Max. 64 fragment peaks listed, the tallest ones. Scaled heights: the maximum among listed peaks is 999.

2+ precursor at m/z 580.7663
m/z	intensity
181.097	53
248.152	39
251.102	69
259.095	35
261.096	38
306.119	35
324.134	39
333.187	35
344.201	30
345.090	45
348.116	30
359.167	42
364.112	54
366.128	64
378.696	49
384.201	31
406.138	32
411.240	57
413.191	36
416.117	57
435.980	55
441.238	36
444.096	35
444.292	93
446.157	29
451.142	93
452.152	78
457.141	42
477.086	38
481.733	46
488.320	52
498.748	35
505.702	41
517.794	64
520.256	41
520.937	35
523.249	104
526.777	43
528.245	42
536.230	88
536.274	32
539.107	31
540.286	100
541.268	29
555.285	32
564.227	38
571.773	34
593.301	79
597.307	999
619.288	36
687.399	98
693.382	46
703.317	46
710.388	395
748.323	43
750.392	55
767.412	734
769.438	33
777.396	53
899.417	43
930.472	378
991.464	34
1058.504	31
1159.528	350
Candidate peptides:
1) DDYGLGEHVR 99%
Mods: none
Formula: C49H73N15O18
Monoisotopic mass: 1159.5258 Da
Error: -6.7 ppm
Matched intensity: 55%
Backbone bonds with an ion: 7 of 9
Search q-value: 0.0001
Precursor neutral mass: 1159.518 Da
Order not fixed by the main ion series: H8-R10
Annotation:
411.24 y3 +HVR
540.29 y4 +E
597.31 y5 +G
710.39 y6 +L
767.41 y7 +G
384.20 y7²⁺
930.47 y8 +Y
523.25 y9²⁺ +D
451.14 b4
564.23 b5 +L
750.39 y7-NH3
366.13 a3
536.23 a5

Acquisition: The sample was prepared from Bos taurus. Sample details: strain: Holstein (donor dams); material: pooled embryos; setting: developed in vivo; time: blastocyst. Enzymatic digestion was performed using trypsin. Measurements were performed with timsTOF Pro as the instrument.